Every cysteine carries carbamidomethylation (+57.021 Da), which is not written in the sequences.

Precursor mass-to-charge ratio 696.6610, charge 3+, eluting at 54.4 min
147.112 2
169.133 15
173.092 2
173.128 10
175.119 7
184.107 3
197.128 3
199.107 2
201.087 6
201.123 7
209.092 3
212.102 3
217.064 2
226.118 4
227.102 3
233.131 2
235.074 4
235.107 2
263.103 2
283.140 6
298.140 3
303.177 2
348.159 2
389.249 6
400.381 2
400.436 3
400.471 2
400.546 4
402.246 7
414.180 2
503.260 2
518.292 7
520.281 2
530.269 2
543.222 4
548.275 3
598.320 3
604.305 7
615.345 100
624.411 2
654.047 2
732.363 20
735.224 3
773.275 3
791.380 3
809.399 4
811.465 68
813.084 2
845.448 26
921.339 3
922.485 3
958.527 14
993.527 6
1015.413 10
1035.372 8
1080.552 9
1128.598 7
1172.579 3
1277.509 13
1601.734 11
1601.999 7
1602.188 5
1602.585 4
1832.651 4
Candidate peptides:
1) NKPNAMEDDFDPVPEITR (90%)
Elemental formula: C89H138N24O32S | Calculated monoisotopic mass: 2086.9630 Da | Mass error: -0.9 ppm | Intensity explained: 54% | Backbone bonds with an ion: 6 of 17 | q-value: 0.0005 | Protein: vesicle-fusing ATPase (G4M0P7) | Observed mass: 2086.961 Da | Order not fixed by the main ion series: N1-D9, F10-D11, P12-V13, I16-T17
Ion assignments:
147.112 2 ?
169.133 15 PV-CO internal
173.092 2 ?
173.128 10 ?
175.119 7 y1
184.107 3 PN-CO internal
197.128 3 PV internal
199.107 2 PE-CO internal
201.087 6 ?
201.123 7 ?
209.092 3 PE-H2O internal
212.102 3 PN internal
217.064 2 ?
226.118 4 b2-NH3
227.102 3 PE internal
233.131 2 ?
235.074 4 ?
235.107 2 DF-CO internal
263.103 2 DF internal
283.140 6 PNA internal
298.140 3 ?
303.177 2 ?
348.159 2 ?
389.249 6 y3
400.381 2 ?
400.436 3 ?
400.471 2 ?
400.546 4 ?
402.246 7 ?
414.180 2 PNAM internal
503.260 2 ?
518.292 7 y4
520.281 2 ?
530.269 2 ?
543.222 4 PNAME internal
548.275 3 ?
598.320 3 y5-NH3
604.305 7 ?
615.345 100 y5
624.411 2 ?
654.047 2 ?
732.363 20 ?
735.224 3 ?
773.275 3 ?
791.380 3 ?
809.399 4 ?
811.465 68 y7
813.084 2 ?
845.448 26 ?
921.339 3 ?
922.485 3 ?
958.527 14 ?
993.527 6 ?
1015.413 10 b9
1035.372 8 ?
1080.552 9 ?
1128.598 7 ?
1172.579 3 ?
1277.509 13 b11
1601.734 11 ?
1601.999 7 ?
1602.188 5 ?
1602.585 4 ?
1832.651 4 ?
Probably mixed in: SLSM[+15.9949]LLQSDVGAR, 2+, precursor 696.86. Ions: 201.12 is b2 | 303.18 is y3 | 402.25 is y4 | 548.28 is b5 | 604.31 is y6 | 732.36 is y7 | 845.45 is y8 | 958.53 is y9

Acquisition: The sample was sourced from Schistosoma mansoni. The sample: material: esophageal fragment of adult worm; time: adult, 45 days after mouse infection. The peptides come from proteins digested with trypsin. Acquisition was done on Q Exactive HF.